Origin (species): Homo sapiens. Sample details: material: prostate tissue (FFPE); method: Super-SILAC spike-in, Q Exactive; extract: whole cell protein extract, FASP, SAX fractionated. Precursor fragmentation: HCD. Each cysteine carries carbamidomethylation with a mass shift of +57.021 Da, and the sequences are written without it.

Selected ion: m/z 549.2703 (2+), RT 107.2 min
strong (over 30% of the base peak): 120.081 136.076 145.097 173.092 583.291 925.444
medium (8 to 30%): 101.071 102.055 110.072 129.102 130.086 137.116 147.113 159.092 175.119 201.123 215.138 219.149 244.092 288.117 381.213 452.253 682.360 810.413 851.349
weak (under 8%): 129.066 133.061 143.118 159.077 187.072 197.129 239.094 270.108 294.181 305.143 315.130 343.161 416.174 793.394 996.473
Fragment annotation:
imm Q 101.07
imm F 120.08
y1-18 129.10
y1-17 130.09
a2 145.10
y1 147.11
int AS 159.08
b2 173.09
int AD 187.07
int DQ 244.09
b3-18 270.11
b3 288.12
y2 294.18
int ADQ 315.13
int DQV 343.16
y3 381.21
b4 416.17
y4 452.25
y5 583.29
y6 682.36
y7-17 793.39
y7 810.41
y8 925.44
y9 996.47
Best candidate: TADQVMASFK (99%)
Elemental formula: C47H76N12O16S
Mass error: +3.4 ppm
Protein match: Alpha-actinin-1 (ACTN1, P12814)
Protein's organism: Homo sapiens
Neutral mass: 1096.526 Da
Stretches of unproven order: none